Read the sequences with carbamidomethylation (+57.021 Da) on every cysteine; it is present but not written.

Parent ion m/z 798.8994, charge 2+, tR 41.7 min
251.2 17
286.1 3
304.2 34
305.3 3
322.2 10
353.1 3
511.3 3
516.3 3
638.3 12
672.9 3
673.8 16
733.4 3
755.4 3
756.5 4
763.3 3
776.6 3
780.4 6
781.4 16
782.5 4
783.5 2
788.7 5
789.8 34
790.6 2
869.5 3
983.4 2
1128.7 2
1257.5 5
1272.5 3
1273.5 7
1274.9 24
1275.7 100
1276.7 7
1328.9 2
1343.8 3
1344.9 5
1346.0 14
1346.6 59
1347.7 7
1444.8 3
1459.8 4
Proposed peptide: HLAPGGTMVTYGGMAK[Label:13C(6)]
Conf.: fairly confident
Formula: C63[13C]6H111N19O20S2 | Monoisotopic mass: 1595.7895 Da | Precursor mass error: -3.3 ppm | Explained intensity: 71% | Bonds covered: 6 of 15 | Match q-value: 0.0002 | Protein: Enoyl-[acyl-carrier-protein] reductase, mitochondrial (Mecr, Q9DCS3) | Organism: Mus musculus | Neutral mass: 1595.784 Da | Order not fixed by the main ion series: P4-V9, T10-Y11, G12-A15
Fragment assignments: {"1275.7": "y13", "1346.6": "y14", "304.2": "b3-H2O", "789.8": "p-H2O²⁺", "251.2": "b2", "673.8": "y14²⁺", "638.3": "y13²⁺", "322.2": "b3", "1347.7": "y14+i", "1276.7": "y13+i", "1459.8": "y15", "516.3": "b6-NH3", "733.4": "y7", "1444.8": "b15", "1128.7": "b11"}

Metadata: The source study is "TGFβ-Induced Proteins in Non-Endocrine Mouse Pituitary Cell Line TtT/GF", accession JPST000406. Sampled organism(s): Mus musculus. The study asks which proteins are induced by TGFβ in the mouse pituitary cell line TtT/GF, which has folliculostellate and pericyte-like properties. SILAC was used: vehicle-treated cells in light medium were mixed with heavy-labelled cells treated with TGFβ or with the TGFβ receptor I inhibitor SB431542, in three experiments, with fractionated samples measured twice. Experimental condition: strain: TtT/GF; material: cultured cells; silac mix: vehicle (light) and TGFβ (heavy); fraction: fraction 21. Digestion: trypsin. Measurements were performed with LTQ Orbitrap as the instrument. MS2 resolution: low (0.5 m/z tolerance).